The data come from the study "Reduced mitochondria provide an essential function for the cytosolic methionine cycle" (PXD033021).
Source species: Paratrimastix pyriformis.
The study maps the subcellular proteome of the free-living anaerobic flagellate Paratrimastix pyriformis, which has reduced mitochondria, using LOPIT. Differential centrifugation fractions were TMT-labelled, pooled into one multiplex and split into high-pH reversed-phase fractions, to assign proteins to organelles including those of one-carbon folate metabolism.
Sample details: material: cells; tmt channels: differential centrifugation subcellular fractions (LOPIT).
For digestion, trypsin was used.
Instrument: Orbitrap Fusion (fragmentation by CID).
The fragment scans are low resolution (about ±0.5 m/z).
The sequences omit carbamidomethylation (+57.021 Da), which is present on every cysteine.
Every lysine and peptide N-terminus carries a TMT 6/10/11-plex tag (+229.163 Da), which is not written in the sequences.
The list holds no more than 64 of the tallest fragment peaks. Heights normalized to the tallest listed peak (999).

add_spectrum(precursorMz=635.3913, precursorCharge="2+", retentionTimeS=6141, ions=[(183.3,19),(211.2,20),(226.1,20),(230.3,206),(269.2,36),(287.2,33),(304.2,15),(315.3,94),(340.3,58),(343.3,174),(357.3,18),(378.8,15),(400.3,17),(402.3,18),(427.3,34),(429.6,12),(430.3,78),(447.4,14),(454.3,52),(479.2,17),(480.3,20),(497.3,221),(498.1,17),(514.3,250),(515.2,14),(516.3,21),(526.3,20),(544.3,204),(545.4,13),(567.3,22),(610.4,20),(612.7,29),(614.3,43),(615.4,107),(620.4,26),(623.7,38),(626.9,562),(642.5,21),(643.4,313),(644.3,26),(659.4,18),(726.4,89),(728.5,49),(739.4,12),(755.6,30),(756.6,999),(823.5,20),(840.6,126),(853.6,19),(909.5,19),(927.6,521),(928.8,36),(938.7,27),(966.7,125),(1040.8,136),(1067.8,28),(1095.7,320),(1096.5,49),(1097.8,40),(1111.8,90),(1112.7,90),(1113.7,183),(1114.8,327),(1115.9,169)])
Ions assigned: y2-NH3 (287.2), y2 (304.2), a1 (315.3), b1 (343.3), b2 (430.3), y4-NH3 (497.3), y4-NH3 iso1 (498.1), y4 (514.3), y4 iso1 (515.2), a3 (516.3), b3 (544.3), b3 iso1 (545.4), y5-NH3 (610.4), a4 (615.4), b4 (643.4), b4 iso1 (644.3), y6 (726.4), a5 (728.5), b5 (756.6), y7 (840.6), b6 (853.6), y8 (927.6), a7 (938.7), b7 (966.7), a8 (1067.8), b8 (1095.7)
Candidate sequences: {"LSNVLPIER": "99%"}
PTMs: only the fixed ones; Theoretical neutral mass: 1268.7655 Da; Precursor error: +2.0 ppm; Bonds covered: 8 of 8; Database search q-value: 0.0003; Protein's organism: Paratrimastix pyriformis; Order taken from the database: none